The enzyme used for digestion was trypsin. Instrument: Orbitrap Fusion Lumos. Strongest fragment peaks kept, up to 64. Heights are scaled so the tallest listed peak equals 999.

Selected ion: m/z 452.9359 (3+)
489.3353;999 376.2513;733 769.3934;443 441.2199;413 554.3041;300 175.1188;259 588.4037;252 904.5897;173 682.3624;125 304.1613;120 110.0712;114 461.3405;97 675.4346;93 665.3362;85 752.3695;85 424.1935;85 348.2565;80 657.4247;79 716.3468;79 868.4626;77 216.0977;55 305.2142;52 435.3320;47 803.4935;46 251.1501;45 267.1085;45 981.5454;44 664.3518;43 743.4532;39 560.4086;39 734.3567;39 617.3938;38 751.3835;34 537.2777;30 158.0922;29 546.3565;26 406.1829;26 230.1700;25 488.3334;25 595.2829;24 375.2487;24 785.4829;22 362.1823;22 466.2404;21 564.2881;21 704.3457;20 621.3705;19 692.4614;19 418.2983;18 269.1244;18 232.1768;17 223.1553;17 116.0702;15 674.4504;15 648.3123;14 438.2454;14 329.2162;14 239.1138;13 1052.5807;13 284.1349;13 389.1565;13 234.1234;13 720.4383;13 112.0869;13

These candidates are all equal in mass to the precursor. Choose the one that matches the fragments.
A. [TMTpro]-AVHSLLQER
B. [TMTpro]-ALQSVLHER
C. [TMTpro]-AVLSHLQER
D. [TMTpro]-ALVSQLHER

Select D ([TMTpro]-ALVSQLHER).

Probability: 99%
Identified fragments: 175.12 = y1+ | 304.16 = y2+ | 441.22 = y3+ | 554.30 = y4+ | 682.36 = y5+ | 769.39 = y6+ | 868.46 = y7+ | 981.55 = y8+ | 376.25 = b1+ | 489.34 = b2+ | 588.40 = b3+ | 675.43 = b4+ | 803.49 = b5+ | 158.09 = y1-NH3+ | 424.19 = y3-NH3+ | 537.28 = y4-NH3+ | 664.35 = y5-H2O+ | 665.34 = y5-NH3+ | 751.38 = y6-H2O+ | 752.37 = y6-NH3+ | 657.42 = b4-H2O+ | 785.48 = b5-H2O+ | 348.26 = a1+ | 461.34 = a2+ | 560.41 = a3+ | 216.10 = internal SQ | 223.16 = internal LH-CO | 239.11 = internal HE-CO | 251.15 = internal LH | 267.11 = internal HE | 466.24 = internal SQLH | 110.07 = imm H | 112.09 = imm R-NH3 | 305.21 = tag ion